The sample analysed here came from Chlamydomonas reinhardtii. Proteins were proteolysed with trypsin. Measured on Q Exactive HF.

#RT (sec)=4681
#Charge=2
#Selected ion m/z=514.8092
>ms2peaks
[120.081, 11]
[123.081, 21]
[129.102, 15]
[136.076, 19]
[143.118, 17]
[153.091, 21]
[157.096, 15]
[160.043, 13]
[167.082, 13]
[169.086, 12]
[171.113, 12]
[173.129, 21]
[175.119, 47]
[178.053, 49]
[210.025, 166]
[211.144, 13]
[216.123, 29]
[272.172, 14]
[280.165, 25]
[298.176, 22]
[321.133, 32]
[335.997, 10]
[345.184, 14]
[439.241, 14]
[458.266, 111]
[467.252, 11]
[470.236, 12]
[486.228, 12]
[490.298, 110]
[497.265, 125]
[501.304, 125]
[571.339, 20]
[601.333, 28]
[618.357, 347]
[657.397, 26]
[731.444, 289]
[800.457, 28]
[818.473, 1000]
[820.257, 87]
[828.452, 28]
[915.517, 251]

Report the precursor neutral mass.
Multiplying (m/z − 1.00728) by 2 gives a neutral mass of 1027.604 Da.

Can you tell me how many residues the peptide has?
The peptide has 9 residues.

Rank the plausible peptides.
1. LPSIQTLTR (0.99)

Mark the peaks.
175.12 is y1 | 211.14 is b2 | 280.17 is b3-H2O | 298.18 is b3 | 458.27 is y8++ | 490.30 is y4 | 601.33 is y5-NH3 | 618.36 is y5 | 731.44 is y6 | 800.46 is y7-H2O | 818.47 is y7 | 915.52 is y8